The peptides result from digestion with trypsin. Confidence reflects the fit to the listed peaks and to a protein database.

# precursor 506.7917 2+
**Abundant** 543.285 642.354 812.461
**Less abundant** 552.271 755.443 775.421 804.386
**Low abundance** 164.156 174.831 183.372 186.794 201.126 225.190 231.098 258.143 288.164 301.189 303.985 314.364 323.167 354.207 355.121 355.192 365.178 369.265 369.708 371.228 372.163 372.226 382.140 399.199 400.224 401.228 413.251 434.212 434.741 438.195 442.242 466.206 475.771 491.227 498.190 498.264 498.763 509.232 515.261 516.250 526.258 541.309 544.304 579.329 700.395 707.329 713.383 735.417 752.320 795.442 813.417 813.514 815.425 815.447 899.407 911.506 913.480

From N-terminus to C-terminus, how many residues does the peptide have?
The peptide is 10 residues long.

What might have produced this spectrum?
- TVGIVGNQPK (prob. 99%)

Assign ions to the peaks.
b2 201.126, b3 258.143, y3-17 355.192, y7-17^2 369.708, b4 371.228, y3 372.226, int. VGNQ 399.199, y5-17 526.258, y5 543.285, y6 642.354, y7 755.443, y8-17 795.442, y8 812.461

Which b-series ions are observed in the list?
b2, b3 and b4.

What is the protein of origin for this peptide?
Propionyl-CoA carboxylase beta chain, mitochondrial (PCCB, P05166), residues 351 to 360.